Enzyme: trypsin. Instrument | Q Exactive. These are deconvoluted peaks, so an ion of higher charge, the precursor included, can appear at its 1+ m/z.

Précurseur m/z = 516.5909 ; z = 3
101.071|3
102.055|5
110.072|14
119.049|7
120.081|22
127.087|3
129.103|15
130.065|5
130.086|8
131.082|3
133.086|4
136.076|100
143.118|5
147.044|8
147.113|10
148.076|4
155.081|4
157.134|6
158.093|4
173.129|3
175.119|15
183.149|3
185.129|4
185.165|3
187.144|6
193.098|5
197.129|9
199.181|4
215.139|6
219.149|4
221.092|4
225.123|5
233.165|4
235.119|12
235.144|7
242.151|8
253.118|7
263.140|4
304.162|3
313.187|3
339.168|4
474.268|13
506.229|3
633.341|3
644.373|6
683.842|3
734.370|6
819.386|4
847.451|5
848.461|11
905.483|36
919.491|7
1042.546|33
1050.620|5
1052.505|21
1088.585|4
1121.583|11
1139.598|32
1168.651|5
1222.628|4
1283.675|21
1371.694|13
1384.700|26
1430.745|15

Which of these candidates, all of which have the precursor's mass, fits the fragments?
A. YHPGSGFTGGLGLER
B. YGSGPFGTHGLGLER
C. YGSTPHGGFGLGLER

Which one? C, YGSTPHGGFGLGLER.

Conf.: 99%
Peak identities: imm. E at 102.055, imm. H at 110.072, imm. F at 120.081, imm. Y at 136.076, y1-NH3 at 158.093, y1 at 175.119, a2 at 193.098, b2 at 221.092, int PH at 235.119, y2 at 304.162, y4 at 474.268, b5 at 506.229, y6 at 644.373, y14-H2O²⁺ at 683.842, y8 at 848.461, y9 at 905.483, y10 at 1042.546, y11-H2O at 1121.583, y11 at 1139.598, y12-H2O at 1222.628, y14 at 1384.700